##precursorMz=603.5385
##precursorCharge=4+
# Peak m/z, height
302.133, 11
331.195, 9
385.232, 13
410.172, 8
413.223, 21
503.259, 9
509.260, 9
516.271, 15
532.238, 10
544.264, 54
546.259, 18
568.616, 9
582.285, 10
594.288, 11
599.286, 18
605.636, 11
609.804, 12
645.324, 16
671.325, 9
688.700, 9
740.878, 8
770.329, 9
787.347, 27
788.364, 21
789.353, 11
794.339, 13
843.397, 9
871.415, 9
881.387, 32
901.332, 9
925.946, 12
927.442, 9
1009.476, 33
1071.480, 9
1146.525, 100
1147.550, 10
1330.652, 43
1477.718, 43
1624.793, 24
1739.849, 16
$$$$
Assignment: RQQMQDFFLAHKDEEWFR
Estimated probability: 99%
Modifications: none | Calculated monoisotopic mass: 2410.1277 Da | Cleavages seen: 9 of 17 | Taxon: Mus musculus | Neutral mass: 2410.125 Da | Order not shown by the fragments: R1-Q3, L9-A10, D13-R18
Ions assigned: 385.232 (a3); 410.172 (internal-DFF); 413.223 (b3); 516.271 (a4); 532.238 (b8-H2O 2+); 544.264 (b4); 599.286 (prec-NH3 4+); 770.329 (b6-NH3); 787.347 (b6); 881.387 (y6); 925.946 (y14-NH3 2+); 1009.476 (y7); 1146.525 (y8); 1330.652 (y10); 1477.718 (y11); 1624.793 (y12); 1739.849 (y13)

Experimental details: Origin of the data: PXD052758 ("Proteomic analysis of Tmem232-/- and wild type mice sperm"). The biological source of the sample is Mus musculus. Sample details: material: sperm from caudal epididymis; time: 8 weeks old; multiplexed genotypes: Tmem232 knockout and wild type. Cleavage enzyme: trypsin. Instrument for these spectra: timsTOF Pro. Peaks come from MaxQuant's processed lists, in which most multiply charged fragments are given as 1+.